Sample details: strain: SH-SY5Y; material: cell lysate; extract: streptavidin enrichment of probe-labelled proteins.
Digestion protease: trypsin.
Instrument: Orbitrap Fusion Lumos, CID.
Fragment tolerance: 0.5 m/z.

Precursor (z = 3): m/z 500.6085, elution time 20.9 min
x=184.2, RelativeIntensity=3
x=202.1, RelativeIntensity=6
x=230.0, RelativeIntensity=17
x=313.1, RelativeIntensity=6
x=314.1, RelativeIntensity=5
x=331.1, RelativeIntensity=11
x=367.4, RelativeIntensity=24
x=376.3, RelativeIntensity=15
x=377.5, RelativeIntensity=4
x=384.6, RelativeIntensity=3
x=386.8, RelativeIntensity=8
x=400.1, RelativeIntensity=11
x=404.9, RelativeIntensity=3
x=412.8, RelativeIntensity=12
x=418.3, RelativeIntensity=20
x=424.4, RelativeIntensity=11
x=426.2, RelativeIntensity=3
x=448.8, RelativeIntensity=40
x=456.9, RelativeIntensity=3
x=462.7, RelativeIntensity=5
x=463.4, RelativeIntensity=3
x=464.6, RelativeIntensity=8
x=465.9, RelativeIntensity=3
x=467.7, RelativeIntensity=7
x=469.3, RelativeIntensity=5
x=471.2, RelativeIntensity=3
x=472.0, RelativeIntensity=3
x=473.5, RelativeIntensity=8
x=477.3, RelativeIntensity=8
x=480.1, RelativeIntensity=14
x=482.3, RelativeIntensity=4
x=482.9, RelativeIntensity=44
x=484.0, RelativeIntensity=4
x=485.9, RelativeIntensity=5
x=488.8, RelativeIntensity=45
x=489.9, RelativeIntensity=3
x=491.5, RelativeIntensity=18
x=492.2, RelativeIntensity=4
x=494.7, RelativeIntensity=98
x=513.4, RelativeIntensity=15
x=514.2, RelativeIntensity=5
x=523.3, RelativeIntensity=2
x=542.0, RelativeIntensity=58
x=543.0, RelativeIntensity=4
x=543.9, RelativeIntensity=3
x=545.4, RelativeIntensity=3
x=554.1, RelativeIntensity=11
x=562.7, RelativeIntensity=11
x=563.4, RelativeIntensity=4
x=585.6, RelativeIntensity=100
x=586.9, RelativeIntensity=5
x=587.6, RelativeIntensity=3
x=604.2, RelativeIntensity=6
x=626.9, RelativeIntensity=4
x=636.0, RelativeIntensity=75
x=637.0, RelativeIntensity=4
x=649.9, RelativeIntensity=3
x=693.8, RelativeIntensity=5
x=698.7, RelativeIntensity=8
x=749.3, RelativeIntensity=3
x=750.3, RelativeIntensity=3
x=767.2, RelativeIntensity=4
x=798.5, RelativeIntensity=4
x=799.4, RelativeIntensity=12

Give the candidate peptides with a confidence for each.
NDTSGEYK(tmt)K(tmt) - near certain, 99%

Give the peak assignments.
202.1: a2, 230.0: b2, 313.1: b3-H2O, 331.1: b3, 367.4: y2++, 376.3: y1, 377.5: y1 M+1, 400.1: b4-H2O, 418.3: b4, 424.4: y7+++, 448.8: y3++, 494.7: p-H2O+++, 513.4: y4++, 542.0: y5++, 562.7: b8++, 585.6: y6++, 604.2: b6, 636.0: y7++, 767.2: b7

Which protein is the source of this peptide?
Annexin A6 (ANXA6, P08133), residues 307 to 315.

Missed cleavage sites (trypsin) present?
1 skipped, after K8.

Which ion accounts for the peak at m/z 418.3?
Ion: b4. m/z: 418.3. Corresponds to the first 4 residues (NDTS), charge 1+.

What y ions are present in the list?
y1, y2, y3, y4, y5, y6 and y7.